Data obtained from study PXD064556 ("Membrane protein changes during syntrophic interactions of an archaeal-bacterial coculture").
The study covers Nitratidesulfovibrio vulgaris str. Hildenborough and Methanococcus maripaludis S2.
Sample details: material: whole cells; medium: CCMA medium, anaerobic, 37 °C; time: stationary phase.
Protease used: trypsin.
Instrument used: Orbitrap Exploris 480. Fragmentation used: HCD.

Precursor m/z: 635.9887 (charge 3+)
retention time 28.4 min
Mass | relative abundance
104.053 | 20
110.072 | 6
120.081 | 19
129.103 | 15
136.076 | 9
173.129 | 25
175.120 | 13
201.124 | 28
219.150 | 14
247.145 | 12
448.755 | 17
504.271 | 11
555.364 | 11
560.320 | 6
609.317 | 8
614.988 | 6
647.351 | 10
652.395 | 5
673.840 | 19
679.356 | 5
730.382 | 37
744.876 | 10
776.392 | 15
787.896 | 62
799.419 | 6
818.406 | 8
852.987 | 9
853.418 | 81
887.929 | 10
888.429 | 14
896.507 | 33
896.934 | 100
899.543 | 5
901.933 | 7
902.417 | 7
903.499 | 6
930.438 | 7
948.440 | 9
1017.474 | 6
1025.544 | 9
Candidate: LSMDLERIGDESSNIAR, probability 99%
PTMs: none
Monoisotopic mass: 1904.9262 Da
Matched intensity: 66%
Cleavages seen: 11 of 16
Protein's organism: Nitratidesulfovibrio vulgaris
Measured neutral mass: 1904.944 Da
Residues whose order the peaks leave open: R7-I8, G9-D10, S13-A16
Peak labels: 175.120 y(1), 560.320 y(5), 647.351 y(6), 776.392 y(7), 948.440 y(9), 609.317 y(11)++, 673.840 y(12)++, 730.382 y(13)++, 787.896 y(14)++, 853.418 y(15)++, 896.934 y(16)++, 201.124 b(2), 930.438 y(9)-H2O, 887.929 y(16)-H2O++, 173.129 a(2), 104.053 imm. M, 888.429 y(16)-H2O++ isotope